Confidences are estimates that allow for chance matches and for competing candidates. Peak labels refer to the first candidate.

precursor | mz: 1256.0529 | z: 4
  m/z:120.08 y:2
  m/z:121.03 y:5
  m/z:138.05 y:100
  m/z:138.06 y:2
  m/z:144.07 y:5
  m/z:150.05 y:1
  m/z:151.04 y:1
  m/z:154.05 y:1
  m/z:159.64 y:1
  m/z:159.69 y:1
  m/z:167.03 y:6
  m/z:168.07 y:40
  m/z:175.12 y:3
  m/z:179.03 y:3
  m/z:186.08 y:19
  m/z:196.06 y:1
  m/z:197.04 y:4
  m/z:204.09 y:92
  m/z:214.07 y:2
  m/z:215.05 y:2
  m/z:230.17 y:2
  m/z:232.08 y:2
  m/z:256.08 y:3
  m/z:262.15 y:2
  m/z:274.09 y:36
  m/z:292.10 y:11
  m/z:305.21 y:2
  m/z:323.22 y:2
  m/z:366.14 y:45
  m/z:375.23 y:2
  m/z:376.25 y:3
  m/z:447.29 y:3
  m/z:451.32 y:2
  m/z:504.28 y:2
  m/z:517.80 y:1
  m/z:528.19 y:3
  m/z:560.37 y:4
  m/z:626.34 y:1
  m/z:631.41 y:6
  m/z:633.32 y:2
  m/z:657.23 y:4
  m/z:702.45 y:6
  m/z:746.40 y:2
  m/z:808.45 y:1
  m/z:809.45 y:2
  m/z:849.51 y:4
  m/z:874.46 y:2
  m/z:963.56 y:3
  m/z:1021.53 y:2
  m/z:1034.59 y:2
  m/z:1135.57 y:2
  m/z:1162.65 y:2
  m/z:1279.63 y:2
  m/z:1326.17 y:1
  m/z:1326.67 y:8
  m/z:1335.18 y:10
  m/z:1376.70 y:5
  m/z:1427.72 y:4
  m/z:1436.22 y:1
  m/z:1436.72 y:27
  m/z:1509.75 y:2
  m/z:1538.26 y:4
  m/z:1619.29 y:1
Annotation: 175.12 y1; 262.15 y2; 375.23 y3; 504.28 y4; 633.32 y5; 746.40 y6; 874.46 y7; 1021.53 y8; 1135.57 y9; 1279.63 y11; 376.25 b1; 447.29 b2; 560.37 b3; 631.41 b4; 702.45 b5; 849.51 b6; 963.56 b7; 1034.59 b8; 1162.65 b9; 138.05 ox HexNAc fragment; 144.07 ox HexNAc fragment; 168.07 ox HexNAc-2H2O; 186.08 ox HexNAc-H2O; 204.09 ox HexNAc; 274.09 ox NeuAc-H2O; 292.10 ox NeuAc; 366.14 ox HexHexNAc; 528.19 ox Hex2HexNAc; 657.23 ox HexHexNAcNeuAc; 1335.18 Y0++; 1436.72 Y1++; 1509.75 Y1+Fuc++; 1538.26 Y2++; 1619.29 Y3++; 120.08 imm(F); 305.21 cleaved tag
Best hit: [TMTpro]-AALAAFNAQNN[Glycan:HexNAc4Hex5Fuc1NeuAc2]GSNFQLEEISR isolated at M+1
How sure: good, 90%
Not ruled out: -
Elemental formula: C199[13C]7H328N38[15N]2O103
Theoretical neutral mass: 5019.1833 Da
From protein: Alpha-2-HS-glycoprotein (AHSG, P02765)
Position in protein: 166-187
Organism: Homo sapiens
Observed mass: 5020.182 Da (M+1 peak)
Order taken from the database: G12-S13

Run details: Sample from Homo sapiens. Proteins were digested with trypsin. Fragmentation: HCD; instrument: Orbitrap Exploris 480.